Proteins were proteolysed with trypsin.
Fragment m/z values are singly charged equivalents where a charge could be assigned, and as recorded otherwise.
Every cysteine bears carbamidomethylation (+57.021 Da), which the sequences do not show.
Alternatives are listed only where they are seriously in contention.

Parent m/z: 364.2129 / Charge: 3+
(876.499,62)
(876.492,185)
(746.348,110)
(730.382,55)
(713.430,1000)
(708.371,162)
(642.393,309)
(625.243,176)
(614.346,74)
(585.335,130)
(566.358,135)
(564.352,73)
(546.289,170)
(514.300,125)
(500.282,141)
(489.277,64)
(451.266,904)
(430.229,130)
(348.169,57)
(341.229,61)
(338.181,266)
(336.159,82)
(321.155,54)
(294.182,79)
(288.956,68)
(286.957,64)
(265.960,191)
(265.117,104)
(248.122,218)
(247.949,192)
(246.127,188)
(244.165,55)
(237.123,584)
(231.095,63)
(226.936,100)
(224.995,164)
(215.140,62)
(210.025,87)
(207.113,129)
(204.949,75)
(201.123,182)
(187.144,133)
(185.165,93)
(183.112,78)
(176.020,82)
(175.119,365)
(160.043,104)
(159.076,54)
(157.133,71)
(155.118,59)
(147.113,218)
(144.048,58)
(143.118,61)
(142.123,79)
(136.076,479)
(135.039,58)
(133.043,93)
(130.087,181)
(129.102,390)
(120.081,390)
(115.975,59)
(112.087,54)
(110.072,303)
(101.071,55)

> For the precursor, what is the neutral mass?
1089.617 Da, calculated as (m/z − 1.00728) × 3.

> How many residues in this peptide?
Number of residues: 9.

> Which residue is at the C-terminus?
Lysine, i.e. K.

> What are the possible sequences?
ITYALRPEK (confidence 0.99)

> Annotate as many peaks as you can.
- y1+, 147.113
- y5+, 642.393
- y6+, 713.430
- y7+, 876.492
- y8++, 489.277
- b2+, 215.140
- y1-H2O+, 129.102
- y1-NH3+, 130.087
- a2+, 187.144
- internal ALR, 341.229
- imm(R-NH3), 112.087
- imm(Y), 136.076

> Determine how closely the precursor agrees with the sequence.
The theoretical value, m/z 364.2134, yields a relative error of -1.3 ppm.

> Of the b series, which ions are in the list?
b2.

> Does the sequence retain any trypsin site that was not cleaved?
No missed sites.

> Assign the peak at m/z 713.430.
m/z 713.430 is labelled y6+, which refers to the last 6 residues (ALRPEK), charge 1+.